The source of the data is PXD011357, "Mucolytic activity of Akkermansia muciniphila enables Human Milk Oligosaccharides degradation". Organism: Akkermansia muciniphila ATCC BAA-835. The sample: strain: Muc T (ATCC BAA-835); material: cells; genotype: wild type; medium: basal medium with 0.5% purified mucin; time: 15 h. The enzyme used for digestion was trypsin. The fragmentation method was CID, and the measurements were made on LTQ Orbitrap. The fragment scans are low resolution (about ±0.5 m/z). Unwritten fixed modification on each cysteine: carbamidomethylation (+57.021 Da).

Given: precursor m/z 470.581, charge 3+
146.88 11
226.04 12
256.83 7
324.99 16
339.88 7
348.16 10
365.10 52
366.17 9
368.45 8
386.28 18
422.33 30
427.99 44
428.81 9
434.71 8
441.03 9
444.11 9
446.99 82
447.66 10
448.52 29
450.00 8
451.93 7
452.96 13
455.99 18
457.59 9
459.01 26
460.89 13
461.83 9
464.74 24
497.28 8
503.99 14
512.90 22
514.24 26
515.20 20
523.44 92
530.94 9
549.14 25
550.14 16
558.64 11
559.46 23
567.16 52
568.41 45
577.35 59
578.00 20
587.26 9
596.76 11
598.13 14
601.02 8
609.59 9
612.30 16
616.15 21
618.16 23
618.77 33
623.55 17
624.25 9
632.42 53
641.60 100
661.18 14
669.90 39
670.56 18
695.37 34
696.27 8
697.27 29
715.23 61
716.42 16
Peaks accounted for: y3 +AFK (365.10) | y5 +SD (567.16) | y6 +K (695.37) | y9++ +ETV (512.90) | y10++ +E (577.35) | y11++ +K (641.60) | y11+++ (427.99) | y12++ +G (669.90) | y12+++ (446.99) | b6 (616.15) | b7 +V (715.23) | b8++ +K (422.33) | b10++ +SD (523.44) | b11++ +A (558.64) | b12++ +F (632.42) | y5-H2O (549.14) | b6-H2O (598.13) | b7-H2O (697.27) | y6++ or y3-NH3 (348.16) | prec-H2O+++ (464.74) | y3 13C (366.17) | y6 13C (696.27) | b7 13C (716.42)
Likeliest peptide: AGKEETVKSDAFK
Posterior probability: 99%
Modified residues: none; Formula: C61H100N16O22; Calculated mass: 1408.7198 Da; Matched intensity: 60%; Bond coverage: 10 of 12; Protein: Elongation factor Ts (tsf, B2UPX5); Protein positions: 172-184; Measured neutral mass: 1408.721 Da